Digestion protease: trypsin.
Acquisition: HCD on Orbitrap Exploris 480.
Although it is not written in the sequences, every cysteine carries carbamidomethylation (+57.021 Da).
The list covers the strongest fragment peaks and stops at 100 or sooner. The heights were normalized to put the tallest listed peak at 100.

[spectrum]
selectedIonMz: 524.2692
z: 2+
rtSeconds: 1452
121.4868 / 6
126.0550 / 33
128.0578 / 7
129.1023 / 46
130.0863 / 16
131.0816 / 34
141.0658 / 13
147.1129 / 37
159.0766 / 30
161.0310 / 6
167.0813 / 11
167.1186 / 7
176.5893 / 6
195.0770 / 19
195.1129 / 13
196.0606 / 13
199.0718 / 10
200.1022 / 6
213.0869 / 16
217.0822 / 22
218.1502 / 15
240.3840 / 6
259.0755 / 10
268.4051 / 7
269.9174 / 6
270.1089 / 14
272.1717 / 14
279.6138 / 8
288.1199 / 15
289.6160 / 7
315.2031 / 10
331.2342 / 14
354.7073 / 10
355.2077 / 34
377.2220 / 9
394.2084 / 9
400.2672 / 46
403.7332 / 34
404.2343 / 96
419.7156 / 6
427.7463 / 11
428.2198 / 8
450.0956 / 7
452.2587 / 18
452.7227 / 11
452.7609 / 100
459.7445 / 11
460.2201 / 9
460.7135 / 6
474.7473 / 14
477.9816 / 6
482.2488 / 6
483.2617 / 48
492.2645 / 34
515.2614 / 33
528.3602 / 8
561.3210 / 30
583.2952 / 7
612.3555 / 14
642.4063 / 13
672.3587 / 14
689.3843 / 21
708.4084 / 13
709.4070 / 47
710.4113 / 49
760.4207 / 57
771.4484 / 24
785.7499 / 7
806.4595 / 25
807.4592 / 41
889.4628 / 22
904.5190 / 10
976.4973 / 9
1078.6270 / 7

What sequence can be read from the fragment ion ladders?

For the precursor at m/z 524.2692 in charge state 2+, the neutral mass is 1046.524 Da.

y ions, from the C-terminus, starting at water plus a proton (19.018):
y1 147.1129: +128.0951 = K
y2 218.1502: +71.0373 = A
y3 331.2342: +113.0840 = L/I
y5 561.3210: +230.0868 = a gap, perhaps E + T
y6 689.3843: +128.0633 = Q
y7 760.4207: +71.0364 = A
y8 889.4628: +129.0421 = E
y9 976.4973: +87.0345 = S
From: last y ion; to: whole peptide (MH+); difference: 71.03 = A

b ions: N-terminus first, starting mass one proton (1.007):
b2 159.0766: +158.0693 = a gap, perhaps A + S, or G + T
b3 288.1199: +129.0433 = E

Reading, N- to C-terminus: ASEAQ[230.0868]LAK (unresolved stretches are given as masses). Each L may be isoleucine.

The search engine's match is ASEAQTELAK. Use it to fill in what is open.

- TE: calculated 230.090, observed 230.0868
Whole peptide: calculated 1046.524 Da, measured 1046.524.

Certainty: almost certain, 99%
Peak assignments: 129.1023 y1-H2O | 130.0863 y1-NH3 | 131.0816 a2 | 141.0658 b2-H2O | 147.1129 y1 | 159.0766 b2 | 218.1502 y2 | 270.1089 b3-H2O | 288.1199 b3 | 331.2342 y3 | 515.2614 precursor-H2O^2+ | 561.3210 y5 | 672.3587 y6-NH3 | 689.3843 y6 | 760.4207 y7 | 889.4628 y8 | 976.4973 y9